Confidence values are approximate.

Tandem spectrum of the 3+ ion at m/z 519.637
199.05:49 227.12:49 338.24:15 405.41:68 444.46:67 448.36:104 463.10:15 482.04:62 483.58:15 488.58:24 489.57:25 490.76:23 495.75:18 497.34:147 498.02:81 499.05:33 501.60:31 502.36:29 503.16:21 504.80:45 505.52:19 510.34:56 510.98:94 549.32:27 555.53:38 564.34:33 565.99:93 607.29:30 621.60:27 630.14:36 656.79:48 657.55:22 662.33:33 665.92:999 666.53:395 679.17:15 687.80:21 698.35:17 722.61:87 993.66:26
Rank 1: LLAEHPPHLTPGIR(+6) (high, 99%)
Modified residues: a heavy SILAC label on R14
Chemical formula: C65[13C]6H115N21O18
Calculated mass: 1555.8930 Da
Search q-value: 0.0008
Protein match: Phosphoserine phosphatase (Psph, Q99LS3)
Position in protein: 79-92
Precursor neutral mass: 1555.889 Da
Order not fixed by the main ion series: A3-E4, P6-H8, P11-R14
Fragment annotation: 665.92 y_12++, 497.34 y_9++, 448.36 y_4+ or b_8++, 565.99 y_10++, 722.61 y_13++, 227.12 b_2+, 199.05 a_2+, 504.80 b_9++, 555.53 b_10++, 564.34 b_5+, 662.33 y_6+, 549.32 y_5+, 993.66 y_9+

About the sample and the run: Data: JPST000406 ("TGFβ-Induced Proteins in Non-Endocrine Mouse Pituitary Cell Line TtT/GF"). Source organism: Mus musculus. TtT/GF cells SILAC-labelled (light Arg/Lys vs 13C6 Arg/Lys); vehicle (light) mixed with TGFβ or SB431542 (heavy) samples; proteins fractionated into about 24 fractions; LC-MS/MS on LTQ Orbitrap. Sample conditions: strain: TtT/GF; material: cultured cells; silac mix: vehicle (light) and TGFβ (heavy); fraction: fraction 16. Digestion of the proteins employed trypsin. Instrument of acquisition: LTQ Orbitrap. Low-resolution MS/MS; allow 0.5 m/z on fragment masses.